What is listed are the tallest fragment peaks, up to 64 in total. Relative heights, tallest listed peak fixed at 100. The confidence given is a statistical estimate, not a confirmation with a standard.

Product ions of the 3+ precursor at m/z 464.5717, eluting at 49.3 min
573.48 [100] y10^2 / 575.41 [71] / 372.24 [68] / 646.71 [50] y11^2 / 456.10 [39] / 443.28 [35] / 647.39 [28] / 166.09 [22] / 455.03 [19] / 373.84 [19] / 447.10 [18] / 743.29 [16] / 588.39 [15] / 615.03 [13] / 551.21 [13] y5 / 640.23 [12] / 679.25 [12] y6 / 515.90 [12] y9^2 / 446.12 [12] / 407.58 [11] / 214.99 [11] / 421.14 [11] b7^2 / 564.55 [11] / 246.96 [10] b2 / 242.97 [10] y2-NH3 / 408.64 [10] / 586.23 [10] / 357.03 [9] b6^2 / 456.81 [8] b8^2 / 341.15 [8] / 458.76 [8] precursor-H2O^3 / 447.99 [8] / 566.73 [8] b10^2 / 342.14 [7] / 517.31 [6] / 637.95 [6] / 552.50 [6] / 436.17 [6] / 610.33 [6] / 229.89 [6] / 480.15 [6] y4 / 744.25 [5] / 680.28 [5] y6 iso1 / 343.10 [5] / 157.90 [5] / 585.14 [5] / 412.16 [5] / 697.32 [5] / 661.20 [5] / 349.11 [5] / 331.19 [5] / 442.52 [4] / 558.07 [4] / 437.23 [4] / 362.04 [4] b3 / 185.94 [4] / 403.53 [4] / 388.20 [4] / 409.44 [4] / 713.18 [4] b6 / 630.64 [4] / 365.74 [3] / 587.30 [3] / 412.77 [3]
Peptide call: VM(ox)DTLHQAGYLK [99%]
Modifications: oxidation on M2
Molecular formula: C61H98N16O19S
Precursor mass error: +1.3 ppm
Explained intensity: 32%
From protein: Biopolymer transport protein ExbD (exbD, P0ABV4)
Protein's organism: Escherichia coli
Residues the ladder does not order: T4-H6, G9-Y10, L11-K12

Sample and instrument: Sample organism: Escherichia coli. Sample details: material: cells. Peptides were produced with trypsin as the protease. Setup: LTQ Orbitrap Elite, CID. Fragment m/z values are accurate only to about 0.5.